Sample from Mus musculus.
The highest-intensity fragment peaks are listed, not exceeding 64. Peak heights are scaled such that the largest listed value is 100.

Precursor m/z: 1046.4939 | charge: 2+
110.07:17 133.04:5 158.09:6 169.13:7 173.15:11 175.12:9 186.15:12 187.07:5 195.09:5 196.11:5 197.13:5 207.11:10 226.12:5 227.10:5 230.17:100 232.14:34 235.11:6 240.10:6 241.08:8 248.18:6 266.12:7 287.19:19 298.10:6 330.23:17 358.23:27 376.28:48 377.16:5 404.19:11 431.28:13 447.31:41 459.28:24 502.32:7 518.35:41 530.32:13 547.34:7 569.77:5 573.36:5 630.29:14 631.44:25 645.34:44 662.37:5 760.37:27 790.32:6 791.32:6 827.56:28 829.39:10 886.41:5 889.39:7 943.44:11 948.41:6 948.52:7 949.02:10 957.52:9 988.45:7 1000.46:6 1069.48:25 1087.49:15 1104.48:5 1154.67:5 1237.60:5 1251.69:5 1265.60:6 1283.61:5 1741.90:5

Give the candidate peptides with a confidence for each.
{"[+229.1629]-GATADDS[+79.9663]GGGS[+79.9663]PVLAAK[+229.1629]": "99%"}

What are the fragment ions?
230.17 (intact tag), 376.28 (y1), 645.34 (b5), 518.35 (y3), 447.31 (y2), 827.56 (y6), 760.37 (b6), 358.23 (b2), 631.44 (y4), 459.28 (b3), 287.19 (b1), 330.23 (a2), 530.32 (b4), 431.28 (a3), 943.44 (b9-H3PO4), 829.39 (b7-H3PO4), 502.32 (a4), 169.13 (int. PV-CO), 1000.46 (b10-H3PO4), 197.13 (int. PV), 886.41 (b8-H3PO4), 187.07 (int. AD)

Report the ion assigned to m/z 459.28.
The m/z 459.28 peak is b3, meaning the first 3 residues (GAT), charge 1+.

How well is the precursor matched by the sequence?
Theoretical m/z = 1046.4919, thus error = +1.9 ppm.